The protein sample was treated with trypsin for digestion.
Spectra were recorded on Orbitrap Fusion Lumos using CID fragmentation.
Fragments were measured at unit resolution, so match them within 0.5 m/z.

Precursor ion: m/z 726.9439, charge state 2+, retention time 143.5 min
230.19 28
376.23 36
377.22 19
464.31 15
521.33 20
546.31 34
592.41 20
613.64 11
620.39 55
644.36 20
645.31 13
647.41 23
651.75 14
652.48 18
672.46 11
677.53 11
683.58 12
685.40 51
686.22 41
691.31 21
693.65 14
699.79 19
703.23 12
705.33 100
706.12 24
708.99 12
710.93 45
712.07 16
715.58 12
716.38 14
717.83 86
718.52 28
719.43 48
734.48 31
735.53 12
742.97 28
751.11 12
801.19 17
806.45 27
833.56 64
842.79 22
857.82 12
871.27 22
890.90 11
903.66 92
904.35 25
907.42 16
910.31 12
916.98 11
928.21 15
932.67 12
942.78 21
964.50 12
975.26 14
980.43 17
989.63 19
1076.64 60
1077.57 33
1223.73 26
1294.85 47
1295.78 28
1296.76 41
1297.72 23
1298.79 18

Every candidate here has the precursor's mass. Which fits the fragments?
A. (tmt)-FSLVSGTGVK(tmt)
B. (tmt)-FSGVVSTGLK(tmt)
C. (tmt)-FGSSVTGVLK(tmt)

Chosen: B ((tmt)-FSGVVSTGLK(tmt)).

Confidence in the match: very strong
Identified fragments:
m/z 717.83: p-H2O++
m/z 833.56: y6
m/z 1076.64: y9
m/z 620.39: b4
m/z 719.43: b5
m/z 376.23: y1
m/z 546.31: y3
m/z 734.48: y5
m/z 806.45: b6
m/z 647.41: y4
m/z 592.41: a4
m/z 521.33: b3
m/z 377.22: b1
m/z 989.63: y8
m/z 907.42: b7
m/z 464.31: b2
m/z 964.50: b8
m/z 932.67: y7
m/z 735.53: y5 M+1